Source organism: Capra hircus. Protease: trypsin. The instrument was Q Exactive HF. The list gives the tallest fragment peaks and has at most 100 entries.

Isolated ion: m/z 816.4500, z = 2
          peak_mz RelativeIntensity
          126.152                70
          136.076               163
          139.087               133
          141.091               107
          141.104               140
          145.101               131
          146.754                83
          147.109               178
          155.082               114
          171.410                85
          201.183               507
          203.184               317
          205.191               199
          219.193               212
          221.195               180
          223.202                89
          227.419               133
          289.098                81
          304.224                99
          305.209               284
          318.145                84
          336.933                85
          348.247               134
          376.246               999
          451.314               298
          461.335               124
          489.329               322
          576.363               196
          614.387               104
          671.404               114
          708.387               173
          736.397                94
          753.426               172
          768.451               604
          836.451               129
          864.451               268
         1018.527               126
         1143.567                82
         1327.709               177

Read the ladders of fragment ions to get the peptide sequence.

Precursor (2+) at m/z 816.4500: neutral mass 1630.885 Da.

The y-ion series, read from the C-terminus, with a start of 19.018 (water plus a proton):
y1 451.314: +432.296 = K(+304.21)
y2 614.387: +163.073 = Y
y3 671.404: +57.017 = G
y4 768.451: +97.047 = P
y 1143.567: +375.116 = a gap, left open
MH+ exceeds the last y ion by 488.33, corresponding to maybe A + L/I, after taking off the terminal +304.21; order not shown

Take a proton (1.007) as the start and read the b series from the N-terminus:
b1 376.246: +375.239 = A with the terminal +304.21
b2 489.329: +113.083 = L/I
b3 576.363: +87.034 = S
b4 736.397: +160.034 = C(+57.02)
b5 864.451: +128.054 = Q
b7 1018.527: +154.076 = maybe G + P; order not shown
Remaining mass between the last b ion and MH+ - H2O: 595.36 = maybe K(+304.21) + Y; order not shown

This spectrum was matched to [iTRAQ8plex]-ALSC[Carbamidomethyl]QPGYK[iTRAQ8plex], which has a computed mass of 1630.896 Da. The ladders do not distinguish L from I.

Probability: 99%
Matched peaks: 136.08 -> imm. Y, 155.08 -> internal PG, 305.21 -> cleaved tag, 318.15 -> internal PGY, 348.25 -> a1, 376.25 -> b1, 451.31 -> y1, 461.34 -> a2, 489.33 -> b2, 576.36 -> b3, 614.39 -> y2, 671.40 -> y3, 736.40 -> b4, 768.45 -> y4, 836.45 -> a5, 864.45 -> b5, 1018.53 -> b7, 1143.57 -> y7